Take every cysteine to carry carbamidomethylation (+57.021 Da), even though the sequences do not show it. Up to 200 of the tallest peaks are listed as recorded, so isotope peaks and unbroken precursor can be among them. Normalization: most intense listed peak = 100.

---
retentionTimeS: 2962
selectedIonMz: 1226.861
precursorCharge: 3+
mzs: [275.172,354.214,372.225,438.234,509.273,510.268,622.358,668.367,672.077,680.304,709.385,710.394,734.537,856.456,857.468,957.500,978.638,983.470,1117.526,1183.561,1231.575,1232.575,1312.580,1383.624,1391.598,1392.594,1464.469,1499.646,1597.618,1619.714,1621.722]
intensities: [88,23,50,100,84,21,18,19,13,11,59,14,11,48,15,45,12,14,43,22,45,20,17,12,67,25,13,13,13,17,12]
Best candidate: KAATPGAAEADEAEADDEEGEDLCNCTFSLAYGAK selected as M+2
Est. probability: 99%
Modified residues: only the fixed ones; Molecular formula: C151H230N40O63S2; Monoisotopic mass: 3675.5465 Da; Bond coverage: 17 of 34; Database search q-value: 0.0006; Protein match: Elongation factor 3 (SMACR_03040, A0A8S8ZNZ7); Precursor neutral mass: 3677.561 Da (M+2 peak); Order not fixed by the main ion series: K1-T4, P5-A8, E9-D11, E12-A13, D16-E21, D22-L23, G33-K35
Assigned peaks: y4 = 438.234, y3 = 275.172, y5 = 509.273, y12 = 1391.598, y7 = 709.385, b4 = 372.225, y8 = 856.456, y9 = 957.500, y11 = 1231.575, y10 = 1117.526, y12 13C = 1392.594, b4-18 = 354.214, b13 = 1183.561, y11 13C = 1232.575, b8 = 668.367, y6 = 622.358, b14 = 1312.580, y14 = 1619.714, b11 = 983.470, y7 13C = 710.394, b15 = 1383.624

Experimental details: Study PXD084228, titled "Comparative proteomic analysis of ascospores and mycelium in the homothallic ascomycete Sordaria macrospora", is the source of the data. Species: Sordaria macrospora. Recorded for this sample: genotype: wild type; medium: SWG medium. Proteins were subjected to digestion with trypsin. Data were collected with HCD fragmentation on Q Exactive HF.